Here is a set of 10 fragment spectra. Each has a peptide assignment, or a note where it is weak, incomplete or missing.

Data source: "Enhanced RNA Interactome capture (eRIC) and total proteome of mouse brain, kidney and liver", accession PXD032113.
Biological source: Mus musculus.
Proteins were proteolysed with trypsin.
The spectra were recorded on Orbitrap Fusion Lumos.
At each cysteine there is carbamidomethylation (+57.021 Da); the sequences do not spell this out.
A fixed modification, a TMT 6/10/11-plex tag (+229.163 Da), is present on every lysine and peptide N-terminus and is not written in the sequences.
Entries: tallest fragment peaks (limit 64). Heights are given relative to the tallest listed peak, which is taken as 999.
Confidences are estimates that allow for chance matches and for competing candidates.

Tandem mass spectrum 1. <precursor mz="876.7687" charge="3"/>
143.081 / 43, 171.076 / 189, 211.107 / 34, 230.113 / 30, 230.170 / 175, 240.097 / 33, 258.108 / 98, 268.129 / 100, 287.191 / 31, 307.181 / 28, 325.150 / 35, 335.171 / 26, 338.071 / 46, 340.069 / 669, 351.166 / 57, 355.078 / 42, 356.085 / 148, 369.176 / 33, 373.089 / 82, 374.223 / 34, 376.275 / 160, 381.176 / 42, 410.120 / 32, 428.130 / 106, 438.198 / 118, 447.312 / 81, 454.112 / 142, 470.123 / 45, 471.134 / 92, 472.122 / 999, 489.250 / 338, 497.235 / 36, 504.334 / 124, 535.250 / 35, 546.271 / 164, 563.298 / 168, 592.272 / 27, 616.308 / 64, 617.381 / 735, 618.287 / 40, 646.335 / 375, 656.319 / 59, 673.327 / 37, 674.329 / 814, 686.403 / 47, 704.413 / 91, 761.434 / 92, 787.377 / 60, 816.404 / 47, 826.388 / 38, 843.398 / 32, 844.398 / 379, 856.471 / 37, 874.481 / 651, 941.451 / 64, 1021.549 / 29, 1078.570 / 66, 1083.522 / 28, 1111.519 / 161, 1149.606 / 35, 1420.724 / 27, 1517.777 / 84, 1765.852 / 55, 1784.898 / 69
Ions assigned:
m/z 143.081: internal P[Oxidation]G-CO
m/z 171.076: internal P[Oxidation]G
m/z 211.107: internal PP[Oxidation]
m/z 230.113: internal GTA
m/z 230.170: intact tag
m/z 240.097: internal P[Oxidation]GS-H2O
m/z 258.108: internal P[Oxidation]GS
m/z 268.129: internal P[Oxidation]GP
m/z 287.191: b1
m/z 325.150: internal GPP[Oxidation]G
m/z 369.176: internal PP[Oxidation]GT
m/z 374.223: b2
m/z 376.275: y1
m/z 381.176: internal P[Oxidation]GPP[Oxidation]
m/z 438.198: internal P[Oxidation]GPP[Oxidation]G
m/z 447.312: y2
m/z 489.250: b3
m/z 497.235: internal PP[Oxidation]GTAG
m/z 504.334: y3
m/z 535.250: internal P[Oxidation]GPP[Oxidation]GP
m/z 546.271: b4
m/z 617.381: y4
m/z 646.335: a5
m/z 656.319: b5-H2O
m/z 674.329: b5
m/z 686.403: y5-H2O
m/z 704.413: y5
m/z 761.434: y6
m/z 787.377: b6
m/z 816.404: a7
m/z 826.388: b7-H2O
m/z 844.398: b7
m/z 856.471: y7-H2O
m/z 874.481: y7
m/z 941.451: b8
m/z 1021.549: y8
m/z 1078.570: y9
m/z 1083.522: a10
m/z 1111.519: b10
m/z 1149.606: y10
m/z 1420.724: y13
m/z 1517.777: y14
m/z 1784.898: y17
Possible sequences:
* GSDGQP[Oxidation]GPP[Oxidation]GPP[Oxidation]GTAGFP[Oxidation]GSP[Oxidation]GAK: 0.75
* none of these: 0.25
Neutral mass: 2627.284 Da

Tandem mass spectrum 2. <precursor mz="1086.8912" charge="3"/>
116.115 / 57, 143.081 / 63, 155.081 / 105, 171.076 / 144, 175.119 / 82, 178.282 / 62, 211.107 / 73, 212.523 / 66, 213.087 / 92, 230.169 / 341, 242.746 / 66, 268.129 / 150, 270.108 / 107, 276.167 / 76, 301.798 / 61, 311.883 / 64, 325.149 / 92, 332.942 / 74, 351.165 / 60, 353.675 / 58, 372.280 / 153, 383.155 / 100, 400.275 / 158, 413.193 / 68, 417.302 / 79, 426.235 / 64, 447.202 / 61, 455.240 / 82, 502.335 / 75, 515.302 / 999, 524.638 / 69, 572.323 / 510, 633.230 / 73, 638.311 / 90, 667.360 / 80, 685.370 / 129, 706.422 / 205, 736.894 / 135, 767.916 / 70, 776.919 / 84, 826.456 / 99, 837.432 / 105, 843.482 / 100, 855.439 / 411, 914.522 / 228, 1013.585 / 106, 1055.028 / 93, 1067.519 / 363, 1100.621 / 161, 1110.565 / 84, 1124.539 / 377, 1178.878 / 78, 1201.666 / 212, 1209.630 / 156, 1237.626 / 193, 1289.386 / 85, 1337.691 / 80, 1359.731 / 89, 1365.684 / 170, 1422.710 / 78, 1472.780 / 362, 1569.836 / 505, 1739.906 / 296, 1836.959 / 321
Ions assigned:
m/z 143.081: internal GP[Oxidation]-CO
m/z 155.081: internal GP
m/z 171.076: internal GP[Oxidation]
m/z 175.119: y1
m/z 211.107: internal PP[Oxidation]
m/z 213.087: internal PD
m/z 230.169: intact tag
m/z 268.129: internal P[Oxidation]GP
m/z 270.108: internal GPD
m/z 276.167: y2
m/z 325.149: internal GPP[Oxidation]G
m/z 372.280: a2
m/z 383.155: internal P[Oxidation]GPD
m/z 400.275: b2
m/z 413.193: internal AHGF
m/z 455.240: internal HGFL
m/z 502.335: y4
m/z 515.302: b3
m/z 572.323: b4
m/z 667.360: b5-H2O
m/z 685.370: b5
m/z 706.422: y6
m/z 736.894: y14(2+)
m/z 826.456: y7-NH3
m/z 837.432: b7-H2O
m/z 843.482: y7
m/z 855.439: b7
m/z 914.522: y8
m/z 1013.585: y9
m/z 1067.519: b9
m/z 1100.621: y10
m/z 1124.539: b10
m/z 1201.666: y11
m/z 1209.630: a11
m/z 1237.626: b11
m/z 1337.691: a12
m/z 1359.731: y13
m/z 1365.684: b12
m/z 1422.710: b13
m/z 1472.780: y14
m/z 1569.836: y15
m/z 1739.906: y17
m/z 1836.959: y18
Possible sequences:
* GLDGP[Oxidation]P[Oxidation]GPDGLQGPP[Oxidation]GPP[Oxidation]GTTSVAHGFLITR: 0.75
* none of these: 0.25
Neutral mass: 3257.652 Da

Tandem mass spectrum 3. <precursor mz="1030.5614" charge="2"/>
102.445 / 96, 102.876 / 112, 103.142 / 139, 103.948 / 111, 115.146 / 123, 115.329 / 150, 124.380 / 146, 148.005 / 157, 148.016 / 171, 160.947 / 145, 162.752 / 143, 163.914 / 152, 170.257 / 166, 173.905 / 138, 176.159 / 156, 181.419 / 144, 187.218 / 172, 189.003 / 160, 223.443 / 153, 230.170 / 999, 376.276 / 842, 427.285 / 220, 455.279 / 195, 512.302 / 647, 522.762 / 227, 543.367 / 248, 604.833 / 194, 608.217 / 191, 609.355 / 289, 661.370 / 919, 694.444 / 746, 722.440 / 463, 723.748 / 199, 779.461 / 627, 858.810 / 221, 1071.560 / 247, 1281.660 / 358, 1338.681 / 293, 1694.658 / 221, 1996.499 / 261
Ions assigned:
m/z 230.170: intact tag
m/z 376.276: y1
m/z 427.285: a3
m/z 455.279: b3
m/z 512.302: b4
m/z 609.355: b5
m/z 661.370: y4
m/z 694.444: a6
m/z 722.440: b6
m/z 779.461: b7
m/z 1071.560: y9
m/z 1281.660: y11
m/z 1338.681: y12
Possible sequences:
* GPAGPIGPP[Oxidation]GPAGQP[Oxidation]GDK: 0.35
* none of these: 0.65
Neutral mass: 2059.108 Da

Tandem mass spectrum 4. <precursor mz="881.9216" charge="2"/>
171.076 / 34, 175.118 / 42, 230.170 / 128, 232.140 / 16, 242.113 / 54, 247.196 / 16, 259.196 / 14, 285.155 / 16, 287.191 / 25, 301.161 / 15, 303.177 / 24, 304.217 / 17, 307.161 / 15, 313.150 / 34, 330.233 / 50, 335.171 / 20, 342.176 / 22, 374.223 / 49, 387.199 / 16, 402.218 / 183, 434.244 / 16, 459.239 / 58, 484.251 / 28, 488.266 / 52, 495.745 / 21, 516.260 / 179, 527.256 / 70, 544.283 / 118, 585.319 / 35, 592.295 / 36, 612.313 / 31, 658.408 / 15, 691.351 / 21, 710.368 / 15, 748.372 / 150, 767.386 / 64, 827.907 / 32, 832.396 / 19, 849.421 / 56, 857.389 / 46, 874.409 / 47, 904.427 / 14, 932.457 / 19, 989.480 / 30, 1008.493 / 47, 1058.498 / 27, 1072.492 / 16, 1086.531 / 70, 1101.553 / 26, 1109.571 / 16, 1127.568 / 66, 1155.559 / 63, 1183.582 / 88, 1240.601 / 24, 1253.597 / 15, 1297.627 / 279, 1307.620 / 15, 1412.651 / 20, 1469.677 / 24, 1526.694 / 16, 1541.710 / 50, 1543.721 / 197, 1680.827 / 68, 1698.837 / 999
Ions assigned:
m/z 175.118: y1
m/z 230.170: intact tag
m/z 232.140: y2
m/z 242.113: internal P[Oxidation]GA
m/z 259.196: a1
m/z 287.191: b1
m/z 303.177: y3
m/z 313.150: internal P[Oxidation]GAA
m/z 374.223: a2
m/z 402.218: b2
m/z 459.239: b3
m/z 488.266: a4
m/z 516.260: b4
m/z 527.256: y6-NH3
m/z 544.283: y6
m/z 691.351: y7
m/z 710.368: b6
m/z 748.372: y8
m/z 767.386: b7
m/z 832.396: y9-NH3
m/z 849.421: y9
m/z 932.457: y10-CH4SO
m/z 989.480: y11-CH4SO
m/z 1008.493: b10-CH4SO
m/z 1072.492: b10
m/z 1086.531: y12-CH4SO
m/z 1155.559: b11-CH4SO
m/z 1183.582: y13-CH4SO
m/z 1240.601: y14-CH4SO
m/z 1297.627: y15-CH4SO
m/z 1412.651: y16-CH4SO
Possible sequences:
* GDGGPPGM[Oxidation]TGFP[Oxidation]GAAGR: 0.65
* none of these: 0.35
Neutral mass: 1761.829 Da

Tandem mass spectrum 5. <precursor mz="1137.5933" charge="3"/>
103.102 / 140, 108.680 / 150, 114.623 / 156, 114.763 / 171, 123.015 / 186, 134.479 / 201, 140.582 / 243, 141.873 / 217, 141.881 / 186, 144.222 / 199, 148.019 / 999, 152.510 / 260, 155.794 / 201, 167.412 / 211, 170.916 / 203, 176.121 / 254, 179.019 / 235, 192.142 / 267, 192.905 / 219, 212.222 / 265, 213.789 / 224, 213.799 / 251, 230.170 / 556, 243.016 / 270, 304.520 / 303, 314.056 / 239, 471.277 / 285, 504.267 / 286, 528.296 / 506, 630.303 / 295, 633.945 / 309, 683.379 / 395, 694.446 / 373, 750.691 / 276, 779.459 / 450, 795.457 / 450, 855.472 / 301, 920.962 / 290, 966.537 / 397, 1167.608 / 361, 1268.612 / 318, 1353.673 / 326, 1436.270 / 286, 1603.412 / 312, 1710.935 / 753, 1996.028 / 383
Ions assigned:
m/z 230.170: intact tag
m/z 471.277: b3
m/z 528.296: b4
m/z 683.379: y7
m/z 795.457: b7
m/z 966.537: y10
m/z 1167.608: y13
m/z 1353.673: y15
m/z 1710.935: y16
m/z 1996.028: y19
Possible sequences:
* GP[Oxidation]AGPIGPP[Oxidation]GPAGQP[Oxidation]GDKGEGGSP[Oxidation]GLP[Oxidation]GIAGPR: 0.30
* none of these: 0.70
Neutral mass: 3409.758 Da

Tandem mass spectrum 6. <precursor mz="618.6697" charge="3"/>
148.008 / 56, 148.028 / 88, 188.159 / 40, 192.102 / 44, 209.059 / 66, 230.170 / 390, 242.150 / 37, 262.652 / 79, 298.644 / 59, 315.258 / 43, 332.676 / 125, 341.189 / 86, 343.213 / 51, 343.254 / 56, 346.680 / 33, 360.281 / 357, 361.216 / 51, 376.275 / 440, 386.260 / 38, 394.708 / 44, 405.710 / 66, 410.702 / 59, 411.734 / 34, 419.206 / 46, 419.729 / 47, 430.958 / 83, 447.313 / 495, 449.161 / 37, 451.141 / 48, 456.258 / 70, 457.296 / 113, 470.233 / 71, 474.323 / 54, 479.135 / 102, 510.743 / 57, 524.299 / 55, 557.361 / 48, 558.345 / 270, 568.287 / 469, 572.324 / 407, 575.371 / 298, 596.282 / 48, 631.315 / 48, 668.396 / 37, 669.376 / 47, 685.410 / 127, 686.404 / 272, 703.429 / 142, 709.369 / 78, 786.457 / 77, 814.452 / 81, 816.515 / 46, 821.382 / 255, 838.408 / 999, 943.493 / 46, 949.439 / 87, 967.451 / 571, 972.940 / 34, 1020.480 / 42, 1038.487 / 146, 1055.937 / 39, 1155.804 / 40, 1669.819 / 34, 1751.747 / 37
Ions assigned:
m/z 230.170: intact tag
m/z 242.150: internal LQ
m/z 315.258: a1
m/z 343.254: b1
m/z 376.275: y1
m/z 447.313: y2
m/z 457.296: b2
m/z 557.361: y3-H2O
m/z 558.345: y3-NH3
m/z 572.324: b3
m/z 575.371: y3
m/z 685.410: b4
m/z 686.404: y4-NH3
m/z 703.429: y4
m/z 816.515: y5
m/z 821.382: b5-NH3
m/z 838.408: b5
m/z 949.439: b6-H2O
m/z 967.451: b6
m/z 1020.480: b7-H2O
m/z 1038.487: b7
Possible sequences:
* LNDLEEALQQAK + an aluminium ion in place of three protons (+23.958 Da) (site open): 0.90
Neutral mass: 1852.987 Da

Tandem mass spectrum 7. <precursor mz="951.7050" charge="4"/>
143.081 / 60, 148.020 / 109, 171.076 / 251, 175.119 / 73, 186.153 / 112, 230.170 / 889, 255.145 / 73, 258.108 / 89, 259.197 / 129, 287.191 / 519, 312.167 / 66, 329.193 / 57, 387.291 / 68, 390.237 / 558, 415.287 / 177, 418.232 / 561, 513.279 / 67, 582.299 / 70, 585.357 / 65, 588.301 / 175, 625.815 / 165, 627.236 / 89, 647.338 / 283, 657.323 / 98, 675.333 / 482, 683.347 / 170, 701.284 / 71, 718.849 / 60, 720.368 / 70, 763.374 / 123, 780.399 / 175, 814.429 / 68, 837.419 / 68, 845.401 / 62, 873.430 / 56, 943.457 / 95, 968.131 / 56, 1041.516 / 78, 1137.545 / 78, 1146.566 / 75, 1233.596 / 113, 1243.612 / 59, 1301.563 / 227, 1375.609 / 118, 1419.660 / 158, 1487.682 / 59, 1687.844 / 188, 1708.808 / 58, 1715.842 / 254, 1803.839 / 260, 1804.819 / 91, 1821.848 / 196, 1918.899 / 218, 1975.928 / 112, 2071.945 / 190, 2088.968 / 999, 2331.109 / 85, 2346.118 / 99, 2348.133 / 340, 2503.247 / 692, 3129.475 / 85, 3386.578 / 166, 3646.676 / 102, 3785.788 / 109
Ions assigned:
m/z 143.081: internal P[Oxidation]G-CO
m/z 171.076: internal P[Oxidation]G
m/z 175.119: y1
m/z 230.170: intact tag
m/z 255.145: y2-NH3
m/z 258.108: internal P[Oxidation]GS
m/z 259.197: a1
m/z 287.191: b1
m/z 312.167: y3-NH3
m/z 329.193: y3
m/z 387.291: internal GK-CO
m/z 390.237: a2
m/z 415.287: internal GK
m/z 418.232: b2
m/z 513.279: y5
m/z 582.299: y12(2+)
m/z 585.357: internal GKP[Oxidation]G
m/z 588.301: b4
m/z 625.815: y13(2+)
m/z 647.338: a5
m/z 657.323: b5-H2O
m/z 675.333: b5
m/z 683.347: y7
m/z 718.849: y15(2+)
m/z 763.374: y8-NH3
m/z 780.399: y8
m/z 814.429: internal P[Oxidation]GNDGK
m/z 837.419: y9
m/z 845.401: b7
m/z 873.430: y25(3+)
m/z 943.457: b16(2+)
m/z 968.131: y28(3+)
m/z 1146.566: y12-NH3
m/z 1233.596: y13-NH3
m/z 1243.612: y24-NH3(2+)
m/z 1301.563: b12
m/z 1419.660: y15-NH3
m/z 1687.844: a14
m/z 1708.808: y18
m/z 1715.842: b14
m/z 1803.839: y19-H2O
m/z 1804.819: y19-NH3
m/z 1821.848: y19
m/z 1918.899: y20
m/z 1975.928: y21
m/z 2071.945: y22-NH3
m/z 2088.968: y22
m/z 2503.247: y24
m/z 3129.475: y31
m/z 3386.578: y34
Possible sequences:
* GMP[Oxidation]GSP[Oxidation]GGP[Oxidation]GNDGKP[Oxidation]GPP[Oxidation]GSQGESGRP[Oxidation]GPP[Oxidation]GPSGPR: 0.75
* none of these: 0.25
Neutral mass: 3802.791 Da

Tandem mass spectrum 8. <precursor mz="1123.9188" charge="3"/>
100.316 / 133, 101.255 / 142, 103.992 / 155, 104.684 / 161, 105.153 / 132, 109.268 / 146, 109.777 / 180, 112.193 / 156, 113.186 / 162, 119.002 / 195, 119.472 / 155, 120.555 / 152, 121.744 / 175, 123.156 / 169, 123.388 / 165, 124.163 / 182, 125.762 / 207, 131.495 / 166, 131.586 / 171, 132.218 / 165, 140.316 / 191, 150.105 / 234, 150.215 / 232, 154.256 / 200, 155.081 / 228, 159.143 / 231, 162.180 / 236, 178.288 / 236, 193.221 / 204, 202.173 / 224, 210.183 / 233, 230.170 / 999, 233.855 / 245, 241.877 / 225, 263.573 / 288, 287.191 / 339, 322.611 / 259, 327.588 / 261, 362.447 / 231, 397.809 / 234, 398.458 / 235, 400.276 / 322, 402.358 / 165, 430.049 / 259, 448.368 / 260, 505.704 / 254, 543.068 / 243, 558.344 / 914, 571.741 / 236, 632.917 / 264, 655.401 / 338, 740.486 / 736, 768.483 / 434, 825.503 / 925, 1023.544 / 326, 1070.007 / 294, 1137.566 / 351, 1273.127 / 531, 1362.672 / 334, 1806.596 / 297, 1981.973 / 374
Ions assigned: no ion series assigned
Possible sequences: no confident match
Neutral mass: 3368.735 Da

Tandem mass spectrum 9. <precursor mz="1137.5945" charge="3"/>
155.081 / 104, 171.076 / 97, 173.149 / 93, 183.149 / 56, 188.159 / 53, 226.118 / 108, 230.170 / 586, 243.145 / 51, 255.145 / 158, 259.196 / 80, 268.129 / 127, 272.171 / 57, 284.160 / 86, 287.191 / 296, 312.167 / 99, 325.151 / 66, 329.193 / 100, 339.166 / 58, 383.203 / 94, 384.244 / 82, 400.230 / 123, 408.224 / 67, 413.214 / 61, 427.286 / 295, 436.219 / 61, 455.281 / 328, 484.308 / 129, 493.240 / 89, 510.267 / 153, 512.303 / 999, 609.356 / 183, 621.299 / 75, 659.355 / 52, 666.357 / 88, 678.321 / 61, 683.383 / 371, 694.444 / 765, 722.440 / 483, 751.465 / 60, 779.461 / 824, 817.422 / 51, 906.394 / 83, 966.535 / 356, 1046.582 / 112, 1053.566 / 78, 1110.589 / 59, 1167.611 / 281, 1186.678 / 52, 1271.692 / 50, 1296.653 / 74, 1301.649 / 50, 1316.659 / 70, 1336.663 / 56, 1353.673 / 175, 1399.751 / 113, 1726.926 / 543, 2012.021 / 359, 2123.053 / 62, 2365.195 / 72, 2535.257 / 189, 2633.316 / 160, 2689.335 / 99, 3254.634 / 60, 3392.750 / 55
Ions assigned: no ion series assigned
Possible sequences: unknown
Neutral mass: 3409.762 Da

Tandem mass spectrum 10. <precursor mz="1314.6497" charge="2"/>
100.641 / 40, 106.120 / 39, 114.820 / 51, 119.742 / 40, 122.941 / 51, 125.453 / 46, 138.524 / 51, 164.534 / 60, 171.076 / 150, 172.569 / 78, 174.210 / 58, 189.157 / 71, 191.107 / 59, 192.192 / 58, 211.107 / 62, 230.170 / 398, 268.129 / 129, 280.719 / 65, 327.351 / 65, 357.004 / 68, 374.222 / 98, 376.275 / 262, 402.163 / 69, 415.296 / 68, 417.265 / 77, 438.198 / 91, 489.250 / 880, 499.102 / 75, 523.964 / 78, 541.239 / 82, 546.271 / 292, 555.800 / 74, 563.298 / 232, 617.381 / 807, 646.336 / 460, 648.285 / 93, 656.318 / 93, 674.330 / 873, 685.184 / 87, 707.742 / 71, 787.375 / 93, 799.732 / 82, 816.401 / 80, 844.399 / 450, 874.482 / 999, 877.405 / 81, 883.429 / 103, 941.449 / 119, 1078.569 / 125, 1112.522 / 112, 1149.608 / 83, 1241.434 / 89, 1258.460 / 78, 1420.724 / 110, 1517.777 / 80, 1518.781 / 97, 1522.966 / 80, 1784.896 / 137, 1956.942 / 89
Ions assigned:
m/z 171.076: internal P[Oxidation]G
m/z 211.107: internal PP[Oxidation]
m/z 230.170: intact tag
m/z 268.129: internal P[Oxidation]GP
m/z 374.222: b2
m/z 376.275: y1
m/z 438.198: internal P[Oxidation]GPP[Oxidation]G
m/z 489.250: b3
m/z 546.271: b4
m/z 617.381: y4
m/z 646.336: a5
m/z 656.318: b5-H2O
m/z 674.330: b5
m/z 787.375: b6
m/z 816.401: a7
m/z 844.399: b7
m/z 874.482: y7
m/z 941.449: b8
m/z 1078.569: y9
m/z 1149.608: y10
m/z 1420.724: y13
m/z 1517.777: y14
m/z 1518.781: y14+i
m/z 1784.896: y17
Possible sequences:
* GSDGQP[Oxidation]GPP[Oxidation]GPP[Oxidation]GTAGFP[Oxidation]GSP[Oxidation]GAK: 0.75
* none of these: 0.25
Neutral mass: 2627.285 Da